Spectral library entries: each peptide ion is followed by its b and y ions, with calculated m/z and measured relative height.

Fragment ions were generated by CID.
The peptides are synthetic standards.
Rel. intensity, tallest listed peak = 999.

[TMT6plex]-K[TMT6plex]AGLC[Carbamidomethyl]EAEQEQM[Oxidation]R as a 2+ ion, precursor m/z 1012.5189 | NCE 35
450.213 <110> (y3)
518.722 <10> (y8^2+)
559.326 <130> (b6^2+)
579.255 <20> (y4)
587.428 <749> (b1)
594.844 <30> (b7^2+)
658.465 <320> (b2)
659.365 <110> (b8^2+)
707.314 <290> (y5)
715.487 <170> (b3)
723.395 <100> (b9^2+)
787.916 <270> (b10^2+)
828.571 <360> (b4)
836.357 <50> (y6)
851.945 <440> (b11^2+)
907.394 <370> (y7)
925.463 <240> (b12^2+)
988.601 <220> (b5)
1036.436 <60> (y8)
1117.644 <729> (b6)
1188.681 <240> (b7)
1196.467 <70> (y9)
1309.551 <30> (y10)
1317.724 <999> (b8)
1366.573 <240> (y11)
1437.610 <350> (y12)
1445.782 <200> (b9)
1574.825 <679> (b10)
1702.883 <100> (b11)
1849.919 <110> (b12)

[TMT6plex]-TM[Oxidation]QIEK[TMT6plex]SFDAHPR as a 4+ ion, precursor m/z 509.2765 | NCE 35
175.119 <38> (y1)
205.119 <19> (y3^2+)
240.638 <96> (y4^2+)
248.126 <211> (y6^3+)
272.172 <173> (y2)
298.151 <19> (y5^2+)
331.218 <19> (b1)
371.685 <38> (y6^2+)
396.223 <38> (y8^3+)
409.231 <38> (y3)
415.201 <77> (y7^2+)
439.237 <58> (y9^3+)
476.931 <58> (y10^3+)
478.253 <135> (b2)
480.268 <135> (y4)
519.618 <19> (y11^3+)
568.629 <19> (y12^3+)
588.311 <58> (b11^3+)
593.830 <384> (y8^2+)
595.295 <346> (y5)
603.352 <173> (b6^2+)
606.312 <327> (b3)
620.662 <38> (b12^3+)
646.868 <135> (b7^2+)
658.351 <999> (y9^2+)
714.893 <135> (y10^2+)
719.396 <38> (b4)
720.402 <58> (b8^2+)
742.363 <58> (y6)
777.916 <211> (b9^2+)
778.923 <96> (y11^2+)
813.434 <58> (b10^2+)
829.395 <58> (y7)

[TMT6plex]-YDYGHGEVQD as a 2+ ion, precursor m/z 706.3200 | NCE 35
262.103 <50> (y2)
361.172 <40> (y3)
393.234 <10> (b1)
433.206 <30> (b5^2+)
452.693 <20> (y8^2+)
461.716 <50> (b6^2+)
490.214 <20> (y4)
508.260 <200> (b2)
510.207 <20> (y9^2+)
526.238 <539> (b7^2+)
547.236 <40> (y5)
575.772 <569> (b8^2+)
639.801 <999> (b9^2+)
671.324 <190> (b3)
684.295 <200> (y6)
728.345 <50> (b4)
741.316 <10> (y7)
865.404 <160> (b5)
904.380 <90> (y8)
922.426 <40> (b6)
1051.468 <120> (b7)
1150.537 <150> (b8)

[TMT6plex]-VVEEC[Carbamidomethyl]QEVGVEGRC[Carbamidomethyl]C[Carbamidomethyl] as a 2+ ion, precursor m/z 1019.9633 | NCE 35
329.239 <310> (b1)
339.079 <60> (y2)
428.307 <240> (b2)
495.180 <30> (y3)
552.202 <769> (y4)
557.350 <509> (b3)
677.271 <30> (y11^2+)
681.244 <290> (y5)
686.392 <440> (b4)
780.313 <150> (y6)
837.334 <869> (y7)
846.423 <210> (b5)
850.927 <519> (b13^2+)
855.848 <40> (y14^2+)
930.943 <450> (b14^2+)
936.403 <749> (y8)
974.481 <839> (b6)
1065.445 <240> (y9)
1103.524 <999> (b7)
1193.504 <150> (y10)
1202.592 <759> (b8)
1259.614 <340> (b9)
1353.534 <460> (y11)
1358.682 <330> (b10)
1482.577 <370> (y12)
1487.725 <539> (b11)
1544.746 <40> (b12)
1611.620 <340> (y13)
1700.848 <20> (b13)
1710.688 <529> (y14)

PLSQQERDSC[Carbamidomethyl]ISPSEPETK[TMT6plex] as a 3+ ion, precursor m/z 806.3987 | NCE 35
352.213 <77> (y4^2+)
376.276 <58> (y1)
477.323 <77> (y2)
508.777 <288> (y7^2+)
552.293 <115> (y8^2+)
601.267 <115> (b10^2+)
606.366 <38> (y3)
657.809 <77> (b11^2+)
683.336 <58> (b6)
688.850 <77> (y10^2+)
701.325 <288> (b12^2+)
703.419 <999> (y4)
732.366 <19> (y11^2+)
749.851 <77> (b13^2+)
789.880 <58> (y12^2+)
793.367 <38> (b14^2+)
832.461 <58> (y5)
839.437 <58> (b7)
857.889 <519> (b15^2+)
867.930 <19> (y13^2+)
919.493 <96> (y6)
932.451 <19> (y14^2+)
954.464 <58> (b8)
970.936 <58> (b17^2+)
1016.546 <346> (y7)
1021.460 <58> (b18^2+)
1041.496 <19> (b9)
1060.510 <19> (y16^2+)
1103.578 <231> (y8)
1201.527 <38> (b10)
1314.611 <134> (b11)
1401.643 <173> (b12)
1714.770 <19> (b15)

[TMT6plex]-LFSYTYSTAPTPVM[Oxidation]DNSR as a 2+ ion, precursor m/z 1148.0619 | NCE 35
376.194 <571> (y3)
490.323 <143> (b2)
491.221 <143> (y4)
577.355 <285> (b3)
740.418 <285> (b4)
778.357 <571> (y14^2+)
834.377 <285> (y7)
841.466 <428> (b5)
935.425 <143> (y8)
1004.529 <428> (b6)
1032.478 <999> (y9)
1091.561 <571> (b7)
1103.515 <571> (y10)
1192.609 <428> (b8)
1204.563 <285> (y11)
1263.646 <856> (b9)
1291.595 <428> (y12)
1461.746 <428> (b11)
1555.706 <285> (y14)
1657.867 <143> (b13)
1919.930 <143> (b15)

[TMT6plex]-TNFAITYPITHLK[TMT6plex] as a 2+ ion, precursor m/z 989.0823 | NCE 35
331.218 <50> (b1)
376.276 <250> (y1)
445.261 <90> (b2)
489.360 <210> (y2)
592.329 <220> (b3)
626.419 <200> (y3)
663.366 <470> (b4)
727.466 <230> (y4)
744.906 <30> (b11^2+)
776.450 <549> (b5)
801.448 <40> (b12^2+)
823.977 <30> (y12^2+)
840.550 <40> (y5)
877.498 <410> (b6)
937.603 <999> (y6)
1040.561 <330> (b7)
1100.667 <320> (y7)
1137.614 <30> (b8)
1201.714 <549> (y8)
1250.698 <100> (b9)
1314.798 <230> (y9)
1351.746 <80> (b10)
1385.835 <140> (y10)
1488.805 <90> (b11)
1532.904 <50> (y11)
1601.889 <80> (b12)
1646.947 <50> (y12)